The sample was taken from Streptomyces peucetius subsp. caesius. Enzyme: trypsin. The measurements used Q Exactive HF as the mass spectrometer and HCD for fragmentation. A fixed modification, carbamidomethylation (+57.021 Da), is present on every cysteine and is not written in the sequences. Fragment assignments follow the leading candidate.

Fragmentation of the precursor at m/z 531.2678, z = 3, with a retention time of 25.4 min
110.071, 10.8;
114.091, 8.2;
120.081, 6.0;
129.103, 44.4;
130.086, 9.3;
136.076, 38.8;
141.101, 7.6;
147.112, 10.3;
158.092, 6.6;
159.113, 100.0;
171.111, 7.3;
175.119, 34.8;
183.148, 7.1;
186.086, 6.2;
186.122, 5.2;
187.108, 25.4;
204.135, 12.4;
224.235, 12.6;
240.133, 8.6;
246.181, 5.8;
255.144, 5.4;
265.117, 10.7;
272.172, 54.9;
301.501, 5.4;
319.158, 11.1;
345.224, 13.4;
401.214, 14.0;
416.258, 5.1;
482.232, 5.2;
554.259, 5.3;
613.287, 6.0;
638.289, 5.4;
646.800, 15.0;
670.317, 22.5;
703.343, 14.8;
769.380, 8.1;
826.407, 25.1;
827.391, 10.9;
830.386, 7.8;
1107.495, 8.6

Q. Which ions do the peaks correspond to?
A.
175.119  y1
272.172  y2
401.214  y3
613.287  y5
670.317  y6
769.380  y7
826.407  y8
482.232  y9++
554.259  y11++
646.800  y13++
703.343  y14++
187.108  b2
158.092  y1-NH3
255.144  y2-NH3
638.289  y13-NH3++
159.113  a2
171.111  int(IG)
186.086  int(GQ)
110.071  H immonium

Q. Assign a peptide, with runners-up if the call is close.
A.
  SVIGQSGHGVGPDEPR - 99%

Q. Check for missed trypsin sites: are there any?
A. Missed sites: 0.

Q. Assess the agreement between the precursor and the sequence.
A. The theoretical value, m/z 531.2656, yields a relative error of +4.1 ppm.

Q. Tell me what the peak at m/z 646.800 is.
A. The peak at m/z 646.800 is y13++: the last 13 residues (GQSGHGVGPDEPR), charge 2+.

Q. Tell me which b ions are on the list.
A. b2.